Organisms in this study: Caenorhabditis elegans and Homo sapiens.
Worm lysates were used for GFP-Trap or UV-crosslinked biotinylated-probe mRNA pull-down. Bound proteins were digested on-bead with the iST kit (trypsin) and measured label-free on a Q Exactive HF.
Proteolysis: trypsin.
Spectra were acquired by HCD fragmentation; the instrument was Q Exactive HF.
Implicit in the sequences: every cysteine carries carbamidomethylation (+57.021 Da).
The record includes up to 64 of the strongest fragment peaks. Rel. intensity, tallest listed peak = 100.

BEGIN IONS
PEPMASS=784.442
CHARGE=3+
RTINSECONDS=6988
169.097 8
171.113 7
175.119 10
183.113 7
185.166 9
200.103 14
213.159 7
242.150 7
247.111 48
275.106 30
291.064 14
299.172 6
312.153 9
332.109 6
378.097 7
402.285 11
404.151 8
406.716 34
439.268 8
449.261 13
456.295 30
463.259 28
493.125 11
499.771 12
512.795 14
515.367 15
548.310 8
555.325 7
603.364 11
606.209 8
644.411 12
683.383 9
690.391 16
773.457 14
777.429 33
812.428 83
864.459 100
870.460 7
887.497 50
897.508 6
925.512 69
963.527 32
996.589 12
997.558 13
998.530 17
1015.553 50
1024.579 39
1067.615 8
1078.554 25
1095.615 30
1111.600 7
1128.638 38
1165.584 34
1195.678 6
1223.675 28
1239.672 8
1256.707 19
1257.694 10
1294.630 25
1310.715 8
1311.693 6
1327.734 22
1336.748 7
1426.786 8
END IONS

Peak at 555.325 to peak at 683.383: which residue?
The gap equals 128.058 and corresponds to glutamine (Q), which has a residue mass of 128.059.

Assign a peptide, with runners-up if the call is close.
VIRGEQEIVAQLQNEEIRVK (firm)

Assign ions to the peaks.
[(171.113, "int VA"), (185.166, "a2"), (200.103, "int AQ"), (213.159, "b2"), (242.150, "int QL"), (299.172, "int VAQ"), (402.285, "y3"), (406.716, "b7²⁺"), (463.259, "b8²⁺"), (499.771, "y8-NH3²⁺"), (512.795, "b9²⁺"), (515.367, "y4"), (548.310, "b10²⁺"), (555.325, "b5"), (644.411, "y5"), (683.383, "b6"), (773.457, "y6"), (812.428, "b7"), (887.497, "y7"), (925.512, "b8"), (963.527, "y16²⁺"), (996.589, "a9"), (998.530, "y8-NH3"), (1015.553, "y8"), (1024.579, "b9"), (1067.615, "a10"), (1095.615, "b10"), (1128.638, "y9"), (1195.678, "a11"), (1223.675, "b11"), (1239.672, "y10-NH3"), (1256.707, "y10"), (1310.715, "y11-NH3"), (1327.734, "y11"), (1336.748, "b12")]

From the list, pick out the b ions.
b2, b5, b6, b7, b8, b9, b10, b11 and b12.

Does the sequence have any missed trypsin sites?
The count is 2, after R3 and R18.

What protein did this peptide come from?
Vitellogenin-1 (vit-1, P55155, Caenorhabditis elegans), residues 1366 to 1385 (not unique: other genes encoding it, 1).